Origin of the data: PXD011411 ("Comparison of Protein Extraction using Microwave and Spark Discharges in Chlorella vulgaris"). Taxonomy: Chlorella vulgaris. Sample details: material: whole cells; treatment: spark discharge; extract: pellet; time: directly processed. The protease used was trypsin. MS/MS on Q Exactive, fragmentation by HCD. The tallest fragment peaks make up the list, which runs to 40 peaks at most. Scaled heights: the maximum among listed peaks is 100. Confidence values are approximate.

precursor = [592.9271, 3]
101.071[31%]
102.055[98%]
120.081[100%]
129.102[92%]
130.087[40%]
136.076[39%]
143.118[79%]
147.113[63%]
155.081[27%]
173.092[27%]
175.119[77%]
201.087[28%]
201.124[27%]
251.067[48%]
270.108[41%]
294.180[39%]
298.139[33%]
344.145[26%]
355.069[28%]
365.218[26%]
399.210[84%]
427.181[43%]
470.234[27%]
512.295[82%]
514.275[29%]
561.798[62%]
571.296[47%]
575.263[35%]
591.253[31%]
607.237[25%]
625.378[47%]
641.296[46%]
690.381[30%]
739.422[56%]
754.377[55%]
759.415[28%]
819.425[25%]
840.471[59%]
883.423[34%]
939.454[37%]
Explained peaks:
147.113  y1 +K
294.180  y2 +F
365.218  y3 +A
641.296  y5 +M[Oxidation]E
754.377  y6 +L
883.423  y7 +E
607.237  b5
129.102  y1-H2O
130.087  y1-NH3
690.381  y6-CH4SO
819.425  y7-CH4SO
102.055  immonium E
120.081  immonium F
Putative peptide: M[Oxidation]KDTDSEAELM[Oxidation]EAFK
Posterior probability: 99%
Chemical formula: C73H117N17O30S2 | Precursor error: +0.1 ppm | Explained intensity: 36% | Backbone bonds with an ion: 7 of 14 | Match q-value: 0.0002 | Organism: Chlorella vulgaris